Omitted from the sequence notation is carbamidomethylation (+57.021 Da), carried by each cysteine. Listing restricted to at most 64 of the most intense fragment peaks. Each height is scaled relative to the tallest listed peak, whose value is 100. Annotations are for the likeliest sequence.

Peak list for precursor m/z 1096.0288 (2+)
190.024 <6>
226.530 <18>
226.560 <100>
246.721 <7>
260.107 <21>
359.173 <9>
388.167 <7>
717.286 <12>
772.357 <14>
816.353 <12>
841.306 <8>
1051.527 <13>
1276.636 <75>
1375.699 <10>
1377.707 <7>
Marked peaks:
1051.527: y10
1276.636: y12
1375.699: y13
260.107: b2
359.173: b3
717.286: b6
816.353: b7
388.167: internal-CVQ
Putative peptide: VCVQDDVVPQGAGFVDMQVK
Confidence: highly likely
Molecular formula: C94H151N25O31S2 | Monoisotopic mass: 2190.0449 Da | Mass error: -0.9 ppm | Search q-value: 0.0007 | From protein: Heme peroxidase (FOMPIDRAFT_1052690, S8DVE2) | Location: 978-997 | Order not shown by the fragments: V1-C2, Q4-D6, P9-Q10, G11-K20

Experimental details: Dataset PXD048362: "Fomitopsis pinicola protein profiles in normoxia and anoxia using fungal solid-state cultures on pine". Organism of origin: Fomitopsis pinicola. Digestion enzyme: trypsin. The spectra were recorded on Orbitrap Exploris 480.